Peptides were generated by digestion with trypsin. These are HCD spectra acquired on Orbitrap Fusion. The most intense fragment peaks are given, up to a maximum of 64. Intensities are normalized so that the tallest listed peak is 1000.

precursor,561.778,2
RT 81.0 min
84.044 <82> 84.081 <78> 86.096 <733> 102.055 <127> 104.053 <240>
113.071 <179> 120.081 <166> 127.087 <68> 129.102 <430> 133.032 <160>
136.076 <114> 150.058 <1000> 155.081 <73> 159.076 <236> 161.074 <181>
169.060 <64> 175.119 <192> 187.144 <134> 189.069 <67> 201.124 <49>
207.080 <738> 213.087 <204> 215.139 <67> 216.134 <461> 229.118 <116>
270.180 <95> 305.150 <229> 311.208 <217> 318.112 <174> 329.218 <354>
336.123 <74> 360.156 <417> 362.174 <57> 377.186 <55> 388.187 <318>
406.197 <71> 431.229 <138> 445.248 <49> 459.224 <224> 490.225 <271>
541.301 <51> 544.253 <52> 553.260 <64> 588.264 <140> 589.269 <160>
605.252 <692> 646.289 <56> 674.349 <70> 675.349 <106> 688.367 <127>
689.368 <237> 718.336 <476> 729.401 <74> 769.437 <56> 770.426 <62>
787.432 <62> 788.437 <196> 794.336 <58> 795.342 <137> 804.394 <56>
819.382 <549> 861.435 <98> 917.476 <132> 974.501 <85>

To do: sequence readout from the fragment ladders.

Precursor m/z = 561.778, charge = 2+, neutral mass = 1121.541 Da.

Here is the y series, read from the C-terminus and starting from water plus a proton (19.018):
y1 150.058: +131.040 = M
y2 207.080: +57.022 = G
y3 336.123: +129.043 = E
y(n) 794.336: +458.213 = a stretch of undetermined residues
From the last y ion to the intact peptide (MH+): 328.21 = a stretch of undetermined residues

b series (read from the N-terminus; start 1.007, a proton):
b2 216.134: +215.127 = a gap, perhaps K + S
b3 329.218: +113.084 = L/I
b5 541.301: +212.083 = a gap, perhaps D + P
b6 688.367: +147.066 = F
b7 787.432: +99.065 = V
What remains between the final b ion and the whole peptide (MH+, less water)? 317.11 = a gap, perhaps M + W

These steps get as far as (215.127 Da)L(212.083 Da)FVEGM, leaving the gaps open. I and L are not distinguished.

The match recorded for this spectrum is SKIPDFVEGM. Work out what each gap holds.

- SK: calculated 215.127, observed 215.127
- PD: calculated 212.080, observed 212.083
Its calculated mass is 1121.543 Da, and the precursor gives 1121.541.

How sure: firm, 99%
Fragment annotation:
- imm(E-H2O), 84.04
- imm(K-NH3), 84.08
- imm(L/I), 86.10
- imm(E), 102.06
- imm(M), 104.05
- imm(F), 120.08
- y1, 150.06
- y2-H2O, 189.07
- y2, 207.08
- b2, 216.13
- b3-H2O, 311.21
- y3-H2O, 318.11
- b3, 329.22
- y3, 336.12
- internal PDF, 360.16
- internal DFV, 362.17
- internal PDFV, 459.22
- b5, 541.30
- p-NH3(2+), 553.26
- internal PDFVE, 588.26
- b6, 688.37
- b7, 787.43
- y7, 794.34